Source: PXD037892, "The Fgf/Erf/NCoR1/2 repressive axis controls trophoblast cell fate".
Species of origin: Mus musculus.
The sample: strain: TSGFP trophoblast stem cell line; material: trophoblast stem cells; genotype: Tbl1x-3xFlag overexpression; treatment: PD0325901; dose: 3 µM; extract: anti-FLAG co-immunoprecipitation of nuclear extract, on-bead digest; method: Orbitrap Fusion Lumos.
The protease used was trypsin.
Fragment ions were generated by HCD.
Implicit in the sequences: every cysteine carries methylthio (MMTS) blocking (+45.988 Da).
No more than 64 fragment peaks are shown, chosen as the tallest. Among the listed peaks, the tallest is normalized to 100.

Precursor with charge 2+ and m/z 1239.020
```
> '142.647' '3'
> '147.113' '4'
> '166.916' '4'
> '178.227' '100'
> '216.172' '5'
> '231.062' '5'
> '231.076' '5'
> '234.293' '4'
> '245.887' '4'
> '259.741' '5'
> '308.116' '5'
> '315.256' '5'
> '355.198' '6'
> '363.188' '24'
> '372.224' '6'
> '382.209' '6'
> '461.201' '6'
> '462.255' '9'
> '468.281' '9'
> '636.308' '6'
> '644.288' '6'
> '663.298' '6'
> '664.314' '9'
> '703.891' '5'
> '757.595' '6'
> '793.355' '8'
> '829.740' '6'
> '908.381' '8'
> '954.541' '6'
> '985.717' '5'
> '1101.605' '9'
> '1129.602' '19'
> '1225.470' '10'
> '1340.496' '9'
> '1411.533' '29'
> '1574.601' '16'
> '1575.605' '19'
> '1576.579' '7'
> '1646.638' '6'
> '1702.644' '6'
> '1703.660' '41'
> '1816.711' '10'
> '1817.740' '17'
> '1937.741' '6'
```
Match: ATGGLCLLGAYADSDDDESDVSEK
How sure: fairly high
PTMs: only the fixed ones | Elemental formula: C100H157N25O44S2 | Share of listed intensity explained: 33% | Backbone bonds with an ion: 11 of 23 | From protein: Formin-binding protein 4 (Fnbp4, Q6ZQ03) | Residues: 107-130 | Protein's organism: Mus musculus | Measured neutral mass: 2476.025 Da | Residues the ladder does not order: A1-L8, G9-A10, S14-D16, S19-D20, S22-E23
Fragment annotation:
y13+: 1411.533
y3+: 363.188
y14+ iso1: 1575.605
y14+: 1574.601
y11+: 1225.470
y4+: 462.255
y6+: 664.314
y12+: 1340.496
y8+: 908.381
y7+: 793.355
y16+: 1702.644
b5-H2O+: 382.209
b7-H2O+: 644.288
y1+: 147.113